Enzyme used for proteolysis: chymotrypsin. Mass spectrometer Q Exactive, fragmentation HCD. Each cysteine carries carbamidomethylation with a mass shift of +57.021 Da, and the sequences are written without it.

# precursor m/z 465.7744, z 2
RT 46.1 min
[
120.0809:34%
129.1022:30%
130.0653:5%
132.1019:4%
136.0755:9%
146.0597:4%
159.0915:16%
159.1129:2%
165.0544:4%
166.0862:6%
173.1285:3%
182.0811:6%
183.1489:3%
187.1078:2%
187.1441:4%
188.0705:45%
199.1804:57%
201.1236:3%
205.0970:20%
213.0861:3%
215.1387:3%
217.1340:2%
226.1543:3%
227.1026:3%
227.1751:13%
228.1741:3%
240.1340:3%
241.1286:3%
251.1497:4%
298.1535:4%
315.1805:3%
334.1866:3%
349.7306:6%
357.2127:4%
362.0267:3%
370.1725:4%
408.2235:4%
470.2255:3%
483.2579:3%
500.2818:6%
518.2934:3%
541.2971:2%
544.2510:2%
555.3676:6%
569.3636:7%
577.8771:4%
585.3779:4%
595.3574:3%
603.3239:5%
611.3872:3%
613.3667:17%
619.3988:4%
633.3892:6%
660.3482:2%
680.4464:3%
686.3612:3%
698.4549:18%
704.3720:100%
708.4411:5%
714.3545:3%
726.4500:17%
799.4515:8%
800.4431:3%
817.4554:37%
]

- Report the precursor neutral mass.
  The calculation (m/z − 1.00728) × 2 returns 929.534 Da.

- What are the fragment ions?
  y(1) +W 205.0970
y(4) +REL 603.3239
y(5) +T 704.3720
y(6) +L 817.4554
b(2) +LL 227.1751
b(5) +TRE 613.3667
b(6) +L 726.4500
y(5)-H2O 686.3612
y(6)-H2O 799.4515
b(5)-H2O 595.3574
b(6)-H2O 708.4411
a(2) 199.1804
a(6) 698.4549
int(LT-CO) 187.1441
int(LT) 215.1387
int(LTRE) 500.2818
W immonium 159.0915

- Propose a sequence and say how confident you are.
  LLTRELW
Reliability: firm, 99%
Not ruled out: none

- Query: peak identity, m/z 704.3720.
  The peak at m/z 704.3720 comes from y(5), that is, the last 5 residues (TRELW), charge 1+.